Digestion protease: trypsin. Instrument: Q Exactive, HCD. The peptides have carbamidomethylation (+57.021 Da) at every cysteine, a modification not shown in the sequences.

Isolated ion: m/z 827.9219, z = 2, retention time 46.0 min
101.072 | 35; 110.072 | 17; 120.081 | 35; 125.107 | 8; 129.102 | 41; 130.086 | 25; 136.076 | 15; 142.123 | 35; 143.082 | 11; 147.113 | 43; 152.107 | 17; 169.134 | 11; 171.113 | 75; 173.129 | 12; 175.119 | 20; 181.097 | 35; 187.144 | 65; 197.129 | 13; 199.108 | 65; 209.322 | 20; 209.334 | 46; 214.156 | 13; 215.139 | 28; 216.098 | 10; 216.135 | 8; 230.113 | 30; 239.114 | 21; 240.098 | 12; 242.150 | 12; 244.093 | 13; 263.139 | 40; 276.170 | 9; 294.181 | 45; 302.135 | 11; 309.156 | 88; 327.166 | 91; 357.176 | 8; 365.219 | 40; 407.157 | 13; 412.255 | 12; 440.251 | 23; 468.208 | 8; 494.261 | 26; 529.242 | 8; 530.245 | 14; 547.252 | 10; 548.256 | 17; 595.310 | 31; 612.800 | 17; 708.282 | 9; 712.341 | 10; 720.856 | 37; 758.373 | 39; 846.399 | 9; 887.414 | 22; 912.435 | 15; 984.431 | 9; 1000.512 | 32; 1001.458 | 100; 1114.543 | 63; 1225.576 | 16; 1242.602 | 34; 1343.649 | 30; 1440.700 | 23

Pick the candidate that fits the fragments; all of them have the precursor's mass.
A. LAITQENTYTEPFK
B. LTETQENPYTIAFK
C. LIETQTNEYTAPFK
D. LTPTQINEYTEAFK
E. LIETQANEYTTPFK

The answer is D.

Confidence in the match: very strong, 99%
Fragment assignments:
ion	m/z
immonium Q	101.07
immonium F	120.08
y1-H2O	129.10
y1-NH3	130.09
immonium Y	136.08
y1	147.11
int(TP-CO)	171.11
int(TP-H2O)	181.10
a2	187.14
b2-H2O	197.13
int(TP)	199.11
int(QI-CO)	214.16
b2	215.14
int(NE-CO)	216.10
int(TQ)	230.11
int(QI)	242.15
int(NE)	244.09
y2-H2O	276.17
y2	294.18
int(TEA)	302.14
int(PTQ-H2O)	309.16
int(PTQ)	327.17
int(INE)	357.18
y3	365.22
int(NEY)	407.16
int(PTQI)	440.25
y4	494.26
y5	595.31
y10-H2O^2	612.80
y12-NH3^2	712.34
y12^2	720.86
y6	758.37
y7	887.41
y8-NH3	984.43
y8	1001.46
y9	1114.54
y10-NH3	1225.58
y10	1242.60
y11	1343.65
y12	1440.70